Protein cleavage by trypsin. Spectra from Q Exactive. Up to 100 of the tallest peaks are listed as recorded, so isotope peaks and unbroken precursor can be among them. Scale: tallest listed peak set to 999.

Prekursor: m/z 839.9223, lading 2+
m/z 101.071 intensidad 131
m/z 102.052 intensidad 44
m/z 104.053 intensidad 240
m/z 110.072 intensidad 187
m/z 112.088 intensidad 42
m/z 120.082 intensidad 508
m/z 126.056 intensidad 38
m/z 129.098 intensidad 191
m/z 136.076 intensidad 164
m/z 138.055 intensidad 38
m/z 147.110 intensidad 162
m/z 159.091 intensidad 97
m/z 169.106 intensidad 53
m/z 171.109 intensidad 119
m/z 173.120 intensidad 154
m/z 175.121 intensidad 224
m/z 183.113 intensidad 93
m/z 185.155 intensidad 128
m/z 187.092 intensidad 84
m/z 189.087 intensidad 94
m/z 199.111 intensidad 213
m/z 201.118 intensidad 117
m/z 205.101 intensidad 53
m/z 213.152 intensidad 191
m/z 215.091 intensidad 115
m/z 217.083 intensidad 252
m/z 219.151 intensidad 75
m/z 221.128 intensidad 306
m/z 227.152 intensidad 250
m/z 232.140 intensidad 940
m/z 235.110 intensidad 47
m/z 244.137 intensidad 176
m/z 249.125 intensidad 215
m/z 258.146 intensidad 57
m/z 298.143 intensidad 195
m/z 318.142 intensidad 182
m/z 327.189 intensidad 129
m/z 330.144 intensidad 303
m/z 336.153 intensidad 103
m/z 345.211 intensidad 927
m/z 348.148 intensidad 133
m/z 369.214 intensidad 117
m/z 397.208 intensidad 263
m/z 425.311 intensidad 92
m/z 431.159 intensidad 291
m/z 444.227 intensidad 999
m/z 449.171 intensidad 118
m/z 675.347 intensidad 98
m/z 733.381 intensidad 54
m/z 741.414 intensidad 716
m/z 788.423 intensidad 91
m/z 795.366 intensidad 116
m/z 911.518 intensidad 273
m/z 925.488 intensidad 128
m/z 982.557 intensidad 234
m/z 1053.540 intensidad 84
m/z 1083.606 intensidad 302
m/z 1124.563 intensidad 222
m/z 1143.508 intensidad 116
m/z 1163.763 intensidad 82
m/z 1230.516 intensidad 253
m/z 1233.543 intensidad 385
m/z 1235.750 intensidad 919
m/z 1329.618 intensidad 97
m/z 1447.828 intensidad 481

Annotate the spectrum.
345.211 -> y3, 741.414 -> y7, 911.518 -> y9, 982.557 -> y10, 1083.606 -> y11, 217.083 -> b2, 449.171 -> b4, 431.159 -> b4-H2O, 189.087 -> a2, 369.214 -> int(AVPT), 397.208 -> int(AVPE), 104.053 -> Imm-M, 120.082 -> Imm-F

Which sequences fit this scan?
DTMTFTAAVPEAVPTK [0.99]